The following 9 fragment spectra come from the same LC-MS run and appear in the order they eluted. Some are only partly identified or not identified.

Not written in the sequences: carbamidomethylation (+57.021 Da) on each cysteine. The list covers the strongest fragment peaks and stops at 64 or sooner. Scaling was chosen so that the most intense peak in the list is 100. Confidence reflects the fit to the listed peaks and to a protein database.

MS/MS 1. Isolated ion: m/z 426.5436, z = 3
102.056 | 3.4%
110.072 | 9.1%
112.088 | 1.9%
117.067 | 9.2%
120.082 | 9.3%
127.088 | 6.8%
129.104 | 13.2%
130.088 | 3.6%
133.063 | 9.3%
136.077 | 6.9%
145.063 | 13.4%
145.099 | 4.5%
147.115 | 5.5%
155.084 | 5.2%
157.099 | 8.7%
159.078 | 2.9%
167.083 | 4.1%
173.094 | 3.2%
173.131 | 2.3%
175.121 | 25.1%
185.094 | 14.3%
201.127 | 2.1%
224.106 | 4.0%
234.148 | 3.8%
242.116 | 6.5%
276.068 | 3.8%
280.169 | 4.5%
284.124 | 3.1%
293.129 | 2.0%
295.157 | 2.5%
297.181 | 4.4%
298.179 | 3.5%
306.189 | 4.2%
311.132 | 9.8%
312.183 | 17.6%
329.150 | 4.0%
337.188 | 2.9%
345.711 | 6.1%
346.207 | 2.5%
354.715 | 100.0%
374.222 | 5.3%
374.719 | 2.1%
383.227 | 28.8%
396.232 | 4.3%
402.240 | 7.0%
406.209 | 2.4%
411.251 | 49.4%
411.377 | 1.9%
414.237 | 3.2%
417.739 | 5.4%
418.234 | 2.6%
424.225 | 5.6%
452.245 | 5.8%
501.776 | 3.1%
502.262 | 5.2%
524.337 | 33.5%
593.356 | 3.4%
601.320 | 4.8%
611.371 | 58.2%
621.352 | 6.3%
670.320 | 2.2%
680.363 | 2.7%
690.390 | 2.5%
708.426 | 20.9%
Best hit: DCVVMRDPASK, probability 0.85
Modifications: only the fixed ones; Monoisotopic mass: 1276.5904 Da; Source protein: Heterogeneous nuclear ribonucleoproteins A2/B1 (HNRNPA2B1, P22626); Residues whose order the peaks leave open: D1-C2, V4-M5, R6-D7, P8-A9
Fragment annotation: imm. R-17 (112.09), y1-18 (129.10), y1-17 (130.09), y1 (147.12), y2 (234.15), b2 (276.07), y6^2 (337.19), y4 (402.24), y8^2 (452.25), y9^2 (501.78)

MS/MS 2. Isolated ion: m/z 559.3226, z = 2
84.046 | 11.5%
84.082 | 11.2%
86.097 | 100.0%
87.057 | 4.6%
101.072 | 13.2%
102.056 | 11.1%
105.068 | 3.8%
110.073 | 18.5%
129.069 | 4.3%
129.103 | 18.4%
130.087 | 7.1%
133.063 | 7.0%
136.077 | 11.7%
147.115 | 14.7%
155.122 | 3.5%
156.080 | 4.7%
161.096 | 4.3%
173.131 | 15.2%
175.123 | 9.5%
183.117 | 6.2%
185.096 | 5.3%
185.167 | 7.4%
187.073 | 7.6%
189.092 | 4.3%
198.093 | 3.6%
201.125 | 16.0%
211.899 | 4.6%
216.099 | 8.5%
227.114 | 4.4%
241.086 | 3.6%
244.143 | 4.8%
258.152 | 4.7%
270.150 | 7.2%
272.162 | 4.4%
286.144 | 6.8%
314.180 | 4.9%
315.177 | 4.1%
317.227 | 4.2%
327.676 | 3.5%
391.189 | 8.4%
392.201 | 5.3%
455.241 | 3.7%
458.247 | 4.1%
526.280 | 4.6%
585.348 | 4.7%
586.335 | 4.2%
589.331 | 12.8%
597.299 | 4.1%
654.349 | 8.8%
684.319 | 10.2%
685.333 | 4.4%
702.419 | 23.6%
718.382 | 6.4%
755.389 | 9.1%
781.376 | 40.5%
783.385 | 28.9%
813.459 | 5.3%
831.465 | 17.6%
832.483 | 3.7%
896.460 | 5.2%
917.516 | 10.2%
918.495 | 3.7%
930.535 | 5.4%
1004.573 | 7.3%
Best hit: LSSQLSNLQK, probability 0.80
Fragment annotation: imm. Q-17 (84.05), imm. K-17 (84.08), imm. L/I (86.10), imm. N (87.06), imm. Q (101.07), y1-18 (129.10), y1-17 (130.09), y1 (147.12), a2 (173.13), b2-18 (183.12), b2 (201.13), y2-17 (258.15), b3-18 (270.15), y5 (589.33), y6 (702.42), y7-17 (813.46), y8 (917.52)

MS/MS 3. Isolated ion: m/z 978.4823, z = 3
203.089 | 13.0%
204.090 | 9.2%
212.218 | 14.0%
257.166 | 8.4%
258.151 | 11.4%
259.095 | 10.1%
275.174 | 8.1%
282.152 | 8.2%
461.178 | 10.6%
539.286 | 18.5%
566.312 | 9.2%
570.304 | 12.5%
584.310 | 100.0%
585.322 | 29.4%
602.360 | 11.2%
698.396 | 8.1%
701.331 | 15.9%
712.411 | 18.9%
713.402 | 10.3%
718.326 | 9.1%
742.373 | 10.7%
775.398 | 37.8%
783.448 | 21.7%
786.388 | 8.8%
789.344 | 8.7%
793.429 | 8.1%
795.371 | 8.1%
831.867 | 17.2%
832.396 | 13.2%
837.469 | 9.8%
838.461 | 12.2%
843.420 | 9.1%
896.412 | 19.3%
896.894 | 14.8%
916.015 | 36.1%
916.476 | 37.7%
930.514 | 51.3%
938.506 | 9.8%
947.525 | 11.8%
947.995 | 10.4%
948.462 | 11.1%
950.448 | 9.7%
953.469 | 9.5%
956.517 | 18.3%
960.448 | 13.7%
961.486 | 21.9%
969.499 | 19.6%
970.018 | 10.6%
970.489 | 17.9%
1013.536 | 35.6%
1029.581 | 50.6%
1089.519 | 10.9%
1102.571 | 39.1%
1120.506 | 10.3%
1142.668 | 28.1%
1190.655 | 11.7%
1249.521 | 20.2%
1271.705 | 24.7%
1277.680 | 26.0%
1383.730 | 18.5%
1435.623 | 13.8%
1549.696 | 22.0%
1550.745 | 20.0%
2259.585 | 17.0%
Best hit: AMEEMN[Deamidated]GKDLEGENIEIVFAKPPDQK, probability 0.80
Fragment annotation: b2 (203.09), y2-18 (257.17), y2-17 (258.15), y2 (275.17), b4 (461.18), y5 (584.31), y6 (712.41), y7 (783.45), b15^2 (831.87), y8 (930.51), y9 (1029.58), y10 (1142.67), b11 (1249.52), y11 (1271.71)

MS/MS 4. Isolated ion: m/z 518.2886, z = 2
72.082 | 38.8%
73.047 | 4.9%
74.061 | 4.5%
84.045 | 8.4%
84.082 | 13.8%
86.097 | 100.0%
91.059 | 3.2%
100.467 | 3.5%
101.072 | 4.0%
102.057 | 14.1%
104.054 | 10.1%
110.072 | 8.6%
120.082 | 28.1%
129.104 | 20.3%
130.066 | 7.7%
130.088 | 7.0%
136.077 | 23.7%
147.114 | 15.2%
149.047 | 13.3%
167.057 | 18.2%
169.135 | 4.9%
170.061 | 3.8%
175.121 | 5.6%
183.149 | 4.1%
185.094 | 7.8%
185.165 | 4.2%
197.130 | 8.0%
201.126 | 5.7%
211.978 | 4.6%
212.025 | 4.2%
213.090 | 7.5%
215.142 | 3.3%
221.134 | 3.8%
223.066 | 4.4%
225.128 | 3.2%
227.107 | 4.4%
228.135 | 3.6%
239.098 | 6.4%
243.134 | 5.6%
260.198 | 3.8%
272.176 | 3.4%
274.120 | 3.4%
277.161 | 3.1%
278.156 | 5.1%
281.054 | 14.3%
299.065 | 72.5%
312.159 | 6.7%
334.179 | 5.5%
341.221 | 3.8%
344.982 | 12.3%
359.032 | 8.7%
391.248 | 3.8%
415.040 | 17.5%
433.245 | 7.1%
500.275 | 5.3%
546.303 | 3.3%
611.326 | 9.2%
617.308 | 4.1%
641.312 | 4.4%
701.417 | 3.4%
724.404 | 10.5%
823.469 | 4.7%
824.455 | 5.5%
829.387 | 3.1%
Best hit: DPVLGYLMK, probability 0.65
Fragment annotation: imm. V (72.08), imm. K-17 (84.08), imm. L/I (86.10), imm. M (104.05), y1-18 (129.10), y1-17 (130.09), imm. Y (136.08), y1 (147.11), a2 (185.09), b2 (213.09), y2 (278.16), b3 (312.16), int(LGY) (334.18), y3 (391.25), y5 (611.33), y6 (724.40), y7 (823.47)

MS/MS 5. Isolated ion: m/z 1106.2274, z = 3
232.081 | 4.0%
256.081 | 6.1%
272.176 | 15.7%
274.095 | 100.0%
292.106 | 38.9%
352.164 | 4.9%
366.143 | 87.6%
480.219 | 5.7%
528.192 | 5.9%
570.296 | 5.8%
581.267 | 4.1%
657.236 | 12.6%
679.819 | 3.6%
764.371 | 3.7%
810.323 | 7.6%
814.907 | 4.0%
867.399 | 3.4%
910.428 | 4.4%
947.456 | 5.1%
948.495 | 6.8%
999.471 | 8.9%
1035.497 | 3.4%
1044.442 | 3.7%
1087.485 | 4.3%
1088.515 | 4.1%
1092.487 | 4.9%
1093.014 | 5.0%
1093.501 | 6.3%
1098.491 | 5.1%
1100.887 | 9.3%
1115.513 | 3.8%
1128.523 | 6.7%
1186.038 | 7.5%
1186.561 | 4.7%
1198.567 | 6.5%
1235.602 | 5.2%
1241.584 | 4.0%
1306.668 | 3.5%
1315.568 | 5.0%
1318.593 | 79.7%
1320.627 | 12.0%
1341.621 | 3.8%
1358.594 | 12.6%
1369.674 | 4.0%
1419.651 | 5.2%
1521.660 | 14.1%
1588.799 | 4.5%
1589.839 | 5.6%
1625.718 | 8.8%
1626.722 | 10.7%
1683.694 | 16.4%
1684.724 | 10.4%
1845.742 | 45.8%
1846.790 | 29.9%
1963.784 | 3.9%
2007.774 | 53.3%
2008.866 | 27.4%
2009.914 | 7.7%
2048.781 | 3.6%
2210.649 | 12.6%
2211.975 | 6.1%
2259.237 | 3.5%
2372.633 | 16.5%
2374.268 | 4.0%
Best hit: no confident match

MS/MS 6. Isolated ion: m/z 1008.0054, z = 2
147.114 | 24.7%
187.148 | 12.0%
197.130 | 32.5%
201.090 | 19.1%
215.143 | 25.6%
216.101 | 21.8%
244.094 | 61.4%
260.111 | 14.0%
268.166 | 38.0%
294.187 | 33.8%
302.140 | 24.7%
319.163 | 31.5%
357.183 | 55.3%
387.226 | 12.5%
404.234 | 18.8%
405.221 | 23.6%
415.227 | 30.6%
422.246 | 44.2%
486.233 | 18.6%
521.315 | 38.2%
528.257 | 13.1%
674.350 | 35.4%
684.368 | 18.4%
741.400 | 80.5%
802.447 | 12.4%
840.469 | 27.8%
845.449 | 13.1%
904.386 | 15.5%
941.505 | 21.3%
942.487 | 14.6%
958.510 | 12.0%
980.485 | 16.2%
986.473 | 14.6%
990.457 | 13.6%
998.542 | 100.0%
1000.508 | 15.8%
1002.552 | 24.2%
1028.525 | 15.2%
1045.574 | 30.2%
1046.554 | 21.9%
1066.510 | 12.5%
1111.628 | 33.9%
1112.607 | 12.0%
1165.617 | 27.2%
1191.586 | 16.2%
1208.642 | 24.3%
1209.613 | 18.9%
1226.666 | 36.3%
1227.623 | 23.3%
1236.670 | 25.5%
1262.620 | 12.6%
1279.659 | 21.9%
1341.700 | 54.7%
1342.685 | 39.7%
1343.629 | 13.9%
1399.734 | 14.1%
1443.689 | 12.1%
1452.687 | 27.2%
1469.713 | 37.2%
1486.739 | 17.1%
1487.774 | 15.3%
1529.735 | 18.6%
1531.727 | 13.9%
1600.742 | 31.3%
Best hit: NELESYAYSLK[Carbamyl]NQIGDK, probability 0.60
Fragment annotation: y1 (147.11), a2 (216.10), b2 (244.09), y3-17 (302.14), y3 (319.16), b3 (357.18), y4-17 (415.23), y6 (674.35), y7 (845.45), y8-17 (941.51), y9-17 (1028.53), y9 (1045.57), y10-17 (1191.59), y10 (1208.64), y11-17 (1262.62), y11 (1279.66), y13 (1529.74)

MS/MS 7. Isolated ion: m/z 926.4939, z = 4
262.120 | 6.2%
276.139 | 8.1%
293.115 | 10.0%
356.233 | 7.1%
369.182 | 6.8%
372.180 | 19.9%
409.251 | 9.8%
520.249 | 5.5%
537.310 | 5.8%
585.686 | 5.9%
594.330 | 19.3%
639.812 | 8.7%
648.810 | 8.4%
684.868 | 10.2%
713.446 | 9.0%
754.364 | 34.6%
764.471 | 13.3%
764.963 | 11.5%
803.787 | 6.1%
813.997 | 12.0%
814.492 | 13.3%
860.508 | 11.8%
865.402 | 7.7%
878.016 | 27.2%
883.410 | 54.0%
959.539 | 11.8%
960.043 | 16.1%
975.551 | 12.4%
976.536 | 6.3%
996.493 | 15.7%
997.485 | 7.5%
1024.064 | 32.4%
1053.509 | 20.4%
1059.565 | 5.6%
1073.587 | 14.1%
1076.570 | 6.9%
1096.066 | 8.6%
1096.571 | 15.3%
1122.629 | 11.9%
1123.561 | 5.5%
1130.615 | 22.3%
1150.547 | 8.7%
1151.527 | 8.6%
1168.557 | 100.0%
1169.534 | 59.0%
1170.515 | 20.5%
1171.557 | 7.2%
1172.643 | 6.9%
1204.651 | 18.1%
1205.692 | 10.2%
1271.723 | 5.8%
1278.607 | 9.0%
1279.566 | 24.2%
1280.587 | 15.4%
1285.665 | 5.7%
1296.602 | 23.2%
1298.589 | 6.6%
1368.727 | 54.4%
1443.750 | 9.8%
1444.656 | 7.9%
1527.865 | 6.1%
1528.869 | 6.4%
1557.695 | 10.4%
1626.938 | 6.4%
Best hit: LNKPFLFDTKPLIVQYEVNFQN[Deamidated]GIECGGAYVK, probability 0.99
Modifications: deamidation on N22; Monoisotopic mass: 3701.8804 Da; Source protein: Calnexin (CANX, P27824); Residues whose order the peaks leave open: L1-K3, P4-L6, P11-I13, G28-A29, Y30-K32
Fragment annotation: int(NF) (262.12), int(YE) (293.12), b3 (356.23), y3 (409.25), y5 (537.31), b15^3 (585.69), y6 (594.33), y12^2 (648.81), b6 (713.45), y7 (754.36), b14^2 (814.00), b14^2+i (814.49), b7 (860.51), y8-18 (865.40), b15^2 (878.02), y8 (883.41), b16^2 (959.54), b16^2+i (960.04), b8 (975.55), y9 (996.49), y26^3 (997.49), b17^2 (1024.06), y10 (1053.51), b9-17 (1059.57), b18^2 (1073.59), b9 (1076.57), b19^2 (1130.62), y11-18 (1150.55), y11-17 (1151.53), y11 (1168.56), b10 (1204.65), y12-18 (1278.61), y12-17 (1279.57), y12 (1296.60), b13 (1527.87), b13+i (1528.87), y14 (1557.70), b14 (1626.94)

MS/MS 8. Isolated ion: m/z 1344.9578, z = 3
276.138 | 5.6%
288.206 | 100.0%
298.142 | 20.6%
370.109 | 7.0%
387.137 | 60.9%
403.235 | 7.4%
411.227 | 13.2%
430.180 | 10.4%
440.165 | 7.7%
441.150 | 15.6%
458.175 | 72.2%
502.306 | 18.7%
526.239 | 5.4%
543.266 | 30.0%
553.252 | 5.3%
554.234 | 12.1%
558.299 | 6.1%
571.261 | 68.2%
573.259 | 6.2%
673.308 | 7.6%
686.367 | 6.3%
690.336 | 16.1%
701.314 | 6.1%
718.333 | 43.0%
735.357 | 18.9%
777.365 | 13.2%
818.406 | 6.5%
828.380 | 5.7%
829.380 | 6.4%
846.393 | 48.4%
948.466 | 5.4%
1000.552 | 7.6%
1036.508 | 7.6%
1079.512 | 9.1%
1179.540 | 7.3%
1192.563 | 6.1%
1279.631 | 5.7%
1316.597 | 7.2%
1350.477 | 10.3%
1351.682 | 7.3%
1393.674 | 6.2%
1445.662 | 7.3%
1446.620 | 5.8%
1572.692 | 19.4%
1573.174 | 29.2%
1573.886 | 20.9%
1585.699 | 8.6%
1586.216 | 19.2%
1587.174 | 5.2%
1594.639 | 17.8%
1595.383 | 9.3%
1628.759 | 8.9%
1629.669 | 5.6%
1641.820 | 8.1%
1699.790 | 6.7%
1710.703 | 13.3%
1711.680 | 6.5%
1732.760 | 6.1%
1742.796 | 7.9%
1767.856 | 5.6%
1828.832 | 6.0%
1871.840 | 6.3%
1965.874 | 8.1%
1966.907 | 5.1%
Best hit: CPEALFQPSFLGMESCGIHETTFNSIMK[Carbamyl]CDVDIR, probability 0.40
Fragment annotation: int(FQ) (276.14), y2 (288.21), int(PEA) (298.14), b3 (387.14), y3 (403.24), int(PEAL) (411.23), a4 (430.18), b4-18 (440.17), b4 (458.18), y4 (502.31), a5 (543.27), b5-18 (553.25), int(PEALF) (558.30), b5 (571.26), a6 (690.34), b6 (718.33), y6 (777.37), b7-18 (828.38), b7 (846.39), y7 (948.47), y8 (1079.51), y10 (1279.63), y11 (1393.67), b28^2 (1628.76)

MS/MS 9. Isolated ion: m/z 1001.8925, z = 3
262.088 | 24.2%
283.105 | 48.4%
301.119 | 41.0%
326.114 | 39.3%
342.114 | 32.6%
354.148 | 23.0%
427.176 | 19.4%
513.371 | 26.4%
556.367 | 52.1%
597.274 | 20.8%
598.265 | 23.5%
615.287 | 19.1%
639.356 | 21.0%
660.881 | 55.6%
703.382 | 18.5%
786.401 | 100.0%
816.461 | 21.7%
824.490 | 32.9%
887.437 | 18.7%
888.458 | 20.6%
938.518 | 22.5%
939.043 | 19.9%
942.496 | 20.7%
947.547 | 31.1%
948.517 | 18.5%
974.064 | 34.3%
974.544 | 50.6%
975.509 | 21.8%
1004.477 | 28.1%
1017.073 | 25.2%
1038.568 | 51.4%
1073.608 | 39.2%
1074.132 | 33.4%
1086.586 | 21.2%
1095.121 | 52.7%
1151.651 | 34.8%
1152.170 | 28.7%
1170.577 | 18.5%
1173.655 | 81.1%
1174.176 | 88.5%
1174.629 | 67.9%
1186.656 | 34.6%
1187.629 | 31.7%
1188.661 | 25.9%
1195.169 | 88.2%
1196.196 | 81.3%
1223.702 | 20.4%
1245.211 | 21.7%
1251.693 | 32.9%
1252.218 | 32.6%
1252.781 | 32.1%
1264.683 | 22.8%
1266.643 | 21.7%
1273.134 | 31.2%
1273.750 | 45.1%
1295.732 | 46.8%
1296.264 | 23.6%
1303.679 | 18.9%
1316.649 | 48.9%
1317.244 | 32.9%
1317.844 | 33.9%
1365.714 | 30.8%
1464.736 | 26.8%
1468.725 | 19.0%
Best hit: EGNASGVSLLEALDTILPPTRPTDK[Carbamyl]PLR, probability 0.40
Fragment annotation: b3-18 (283.11), b3 (301.12), b4-18 (354.15), y4 (556.37), b7-18 (597.27), b7 (615.29), y11^2 (660.88), y14^2 (824.49), y16^2 (938.52), y17^2 (974.06), y18^2 (1038.57), y19-17^2 (1086.59), y19^2 (1095.12), y20^2 (1151.65), y21-17^2 (1186.66), y21^2 (1195.17), y10 (1223.70), y23-17^2 (1264.68)

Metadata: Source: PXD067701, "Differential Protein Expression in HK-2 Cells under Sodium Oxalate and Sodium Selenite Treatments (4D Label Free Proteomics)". The sample originates from Homo sapiens. Experimental condition: strain: HK-2; material: cells; treatment: sodium oxalate. Digest: trypsin. Instrument and fragmentation method: Q Exactive, HCD.